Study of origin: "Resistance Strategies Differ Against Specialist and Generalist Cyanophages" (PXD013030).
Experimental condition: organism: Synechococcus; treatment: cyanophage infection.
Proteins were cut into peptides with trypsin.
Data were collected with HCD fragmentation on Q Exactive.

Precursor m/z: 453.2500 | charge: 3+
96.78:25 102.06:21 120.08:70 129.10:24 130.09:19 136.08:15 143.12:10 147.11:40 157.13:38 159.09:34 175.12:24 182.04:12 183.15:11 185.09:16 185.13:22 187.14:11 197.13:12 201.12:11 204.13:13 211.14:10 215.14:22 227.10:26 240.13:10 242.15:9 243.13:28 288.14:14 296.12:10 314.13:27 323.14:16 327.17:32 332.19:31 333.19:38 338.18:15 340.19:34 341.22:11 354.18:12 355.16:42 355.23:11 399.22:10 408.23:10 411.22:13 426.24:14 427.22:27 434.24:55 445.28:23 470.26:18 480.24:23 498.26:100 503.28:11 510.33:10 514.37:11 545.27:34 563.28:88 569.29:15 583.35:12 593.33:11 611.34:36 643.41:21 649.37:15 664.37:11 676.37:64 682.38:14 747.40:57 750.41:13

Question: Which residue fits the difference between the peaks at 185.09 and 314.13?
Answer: Gap of 129.04 observed, consistent with residue mass 129.04 for glutamate (E).

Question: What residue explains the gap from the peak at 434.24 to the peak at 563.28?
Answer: The gap comes to 129.04. The residue that fits is glutamate (E), residue mass 129.04.

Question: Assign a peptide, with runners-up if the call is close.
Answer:
1) SPELAIALETWK (confidence 0.99)

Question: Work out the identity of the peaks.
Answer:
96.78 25 none
102.06 21 immonium E
120.08 70 none
129.10 24 y1-H2O+
130.09 19 y1-NH3+
136.08 15 none
143.12 10 none
147.11 40 y1+
157.13 38 int. LA-CO
159.09 34 immonium W
175.12 24 none
182.04 12 none
183.15 11 none
185.09 16 b2+
185.13 22 int. LA
187.14 11 none
197.13 12 none
201.12 11 none
204.13 13 none
211.14 10 none
215.14 22 int. EL-CO
227.10 26 int. PE
240.13 10 none
242.15 9 none
243.13 28 int. EL
288.14 14 int. TW
296.12 10 b3-H2O+
314.13 27 b3+
323.14 16 none
327.17 32 none
332.19 31 none
333.19 38 y2+
338.18 15 none
340.19 34 int. PEL
341.22 11 none
354.18 12 none
355.16 42 none
355.23 11 none
399.22 10 a4+
408.23 10 none
411.22 13 int. PELA
426.24 14 none
427.22 27 b4+
434.24 55 y3+
445.28 23 none
470.26 18 a5+
480.24 23 b5-H2O+
498.26 100 b5+
503.28 11 none
510.33 10 none
514.37 11 none
545.27 34 y4-H2O+
563.28 88 y4+
569.29 15 none
583.35 12 a6+
593.33 11 b6-H2O+
611.34 36 b6+
643.41 21 none
649.37 15 none
664.37 11 b7-H2O+
676.37 64 y5+
682.38 14 b7+
747.40 57 y6+
750.41 13 none